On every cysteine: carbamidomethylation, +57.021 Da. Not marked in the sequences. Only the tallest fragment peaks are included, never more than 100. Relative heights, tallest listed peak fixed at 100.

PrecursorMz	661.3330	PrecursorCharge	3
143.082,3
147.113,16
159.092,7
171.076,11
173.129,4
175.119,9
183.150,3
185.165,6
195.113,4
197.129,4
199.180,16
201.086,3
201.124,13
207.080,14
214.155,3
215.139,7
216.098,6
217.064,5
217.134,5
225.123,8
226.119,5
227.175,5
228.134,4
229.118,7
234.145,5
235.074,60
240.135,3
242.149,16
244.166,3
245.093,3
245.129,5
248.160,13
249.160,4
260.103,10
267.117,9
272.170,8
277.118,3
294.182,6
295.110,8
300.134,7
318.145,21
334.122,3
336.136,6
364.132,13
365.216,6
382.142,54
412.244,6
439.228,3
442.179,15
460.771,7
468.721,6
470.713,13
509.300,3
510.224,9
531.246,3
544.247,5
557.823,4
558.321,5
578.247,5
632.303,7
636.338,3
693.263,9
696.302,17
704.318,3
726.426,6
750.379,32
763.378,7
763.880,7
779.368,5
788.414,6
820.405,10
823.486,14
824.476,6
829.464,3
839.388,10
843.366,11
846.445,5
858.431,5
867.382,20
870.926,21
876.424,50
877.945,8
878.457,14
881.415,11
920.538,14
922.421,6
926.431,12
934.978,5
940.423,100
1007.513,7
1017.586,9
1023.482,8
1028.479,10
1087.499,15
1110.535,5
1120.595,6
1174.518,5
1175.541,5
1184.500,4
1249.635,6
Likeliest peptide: IQTNFEEIEKNAAEAFK (confidence 99%)
Molecular formula: C88H136N22O30
Theoretical neutral mass: 1980.9793 Da
Precursor mass error: -1.1 ppm
Intensity explained: 19%
Backbone bonds with an ion: 12 of 16
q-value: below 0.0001
Taxon: Nasonia vitripennis
Measured neutral mass: 1980.977 Da
Order taken from the database: I1-Q2, F5-E6, A12-E14
Annotated peaks:
- 147.113: y1
- 214.155: a2
- 225.123: b2-NH3
- 242.149: b2
- 294.182: y2
- 365.216: y3
- 439.228: b4-H2O
- 636.338: y6
- 750.379: y7
- 763.378: y13(2+)
- 763.880: y13(2+) M+1
- 820.405: y14(2+)
- 870.926: y15(2+)
- 878.457: y8
- 926.431: y16-NH3(2+)
- 1007.513: y9
- 1087.499: b9-NH3
- 1120.595: y10
- 1249.635: y11

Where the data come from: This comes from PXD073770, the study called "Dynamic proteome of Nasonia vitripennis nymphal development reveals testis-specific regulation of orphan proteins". The sample was obtained from Nasonia vitripennis. Digestion protease: trypsin. The spectra were recorded on Q Exactive HF.